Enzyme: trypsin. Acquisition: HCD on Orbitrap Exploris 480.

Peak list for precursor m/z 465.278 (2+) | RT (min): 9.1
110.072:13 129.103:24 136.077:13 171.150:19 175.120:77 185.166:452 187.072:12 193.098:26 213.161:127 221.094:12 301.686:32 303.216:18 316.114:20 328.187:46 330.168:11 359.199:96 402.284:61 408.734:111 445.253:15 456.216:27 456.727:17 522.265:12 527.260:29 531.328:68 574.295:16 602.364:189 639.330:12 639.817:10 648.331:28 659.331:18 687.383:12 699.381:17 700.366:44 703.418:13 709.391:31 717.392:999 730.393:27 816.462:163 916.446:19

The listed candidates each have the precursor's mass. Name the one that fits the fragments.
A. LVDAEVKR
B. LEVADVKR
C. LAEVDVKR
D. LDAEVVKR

LVDAEVKR (A). Counting the matched b and y ions gives 12 for A, 5 for B, 5 for C and 5 for D.

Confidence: near certain, 99%
Fragment assignments:
  717.392 y6
  185.166 a2
  602.364 y5
  816.462 y7
  213.161 b2
  408.734 y7++
  359.199 y6++
  175.120 y1
  531.328 y4
  402.284 y3
  328.187 b3
  700.366 y6-NH3
  301.686 y5++
  316.114 internal-DAE
  303.216 y2
  699.381 y6-H2O
  187.072 internal-DA
Likely co-fragmented peptide: VGGKHNDLENVGR (3+), giving y4 445.253, y5 574.295, y6 687.383, y8 916.446